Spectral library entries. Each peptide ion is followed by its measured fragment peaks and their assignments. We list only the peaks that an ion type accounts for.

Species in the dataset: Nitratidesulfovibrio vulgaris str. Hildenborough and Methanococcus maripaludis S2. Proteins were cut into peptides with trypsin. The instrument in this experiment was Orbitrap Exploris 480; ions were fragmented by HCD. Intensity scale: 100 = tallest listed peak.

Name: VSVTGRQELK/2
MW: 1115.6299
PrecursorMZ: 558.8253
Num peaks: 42
102.055 4 imm E
129.103 32 y1-H2O
130.087 22 y1-NH3
147.113 47 y1
159.113 35 a2
169.098 4 b2-H2O
187.108 37 b2
201.124 4 int(VT)
242.187 4 y2-H2O
260.198 44 y2
268.166 16 b3-H2O
288.156 4 int(SVT)
371.231 3 y3-H2O
387.225 5 b4
416.239 20 y7++
420.225 4 b8-H2O++
429.235 9 b8++
456.768 5 y8-H2O++
457.259 3 y8-NH3++
465.773 62 y8++
500.286 7 y9-H2O++
509.290 100 y9++
517.301 3 y4
600.353 4 b6
673.410 3 y5
712.411 4 y6-H2O
713.402 3 y6-NH3
728.414 6 b7
730.426 35 y6
813.460 10 y7-H2O
814.448 12 y7-NH3
829.458 10 a8
831.473 97 y7
857.450 89 b8
912.536 6 y8-H2O
913.519 8 y8-NH3
930.542 46 y8
942.544 7 a9
970.538 46 b9
999.562 7 y9-H2O
1000.539 8 y9-NH3
1017.574 49 y9
Certainty: confident

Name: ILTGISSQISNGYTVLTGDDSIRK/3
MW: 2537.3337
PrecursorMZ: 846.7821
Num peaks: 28
101.071 19 imm Q
129.103 100 y1-H2O
136.076 45 imm Y
147.113 24 y1
199.181 90 a2
227.176 70 b2
240.135 14 int(GIS-H2O)
258.147 15 int(GIS)
272.162 25 int(LTG)
328.223 16 b3
385.251 35 b4
618.351 20 y5
675.355 15 y12-H2O++
790.405 47 y7
804.414 17 y15-H2O++
813.409 23 y15++
813.913 38 y15++ iso1
841.114 24 p-NH3+++
869.946 18 y16++
870.454 36 y16++ iso1
891.453 68 y8
1004.539 67 y9
1021.021 42 y19++
1103.594 18 y10
1104.595 23 y10 iso1
1156.595 27 y22++
1204.661 35 y11
1424.733 16 y13
Certainty: fairly confident

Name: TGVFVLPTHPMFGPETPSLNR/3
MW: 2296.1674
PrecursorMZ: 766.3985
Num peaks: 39
110.071 25 imm H
120.081 26 imm F
131.082 5 a2
159.077 30 b2
175.120 8 y1
230.150 5 a3
258.145 60 b3
286.141 5 int(TPS)
304.167 4 int(GVF)
312.192 5 int(LPT)
318.155 10 int(PTH-H2O)
336.167 15 int(PTH)
377.220 11 a4
387.202 7 b4-H2O
405.215 25 b4
449.251 13 int(LPTH)
457.241 5 y8++
476.287 10 a5
504.287 13 b5
564.263 4 int(PTHPM)
586.332 24 y5
673.337 14 y12++
687.383 12 y6
732.856 12 y13-H2O++
741.863 23 y13++
760.394 7 p-H2O+++
792.391 5 y14++
832.410 6 y15-NH3++
840.914 98 y15++
888.949 5 y16-NH3++
897.458 70 y16++
913.478 15 y8
946.990 33 y17++
970.497 26 y9
1020.526 69 y18++
1117.565 15 y10
1248.610 9 y11
1345.660 100 y12
1680.834 4 y15
Certainty: confident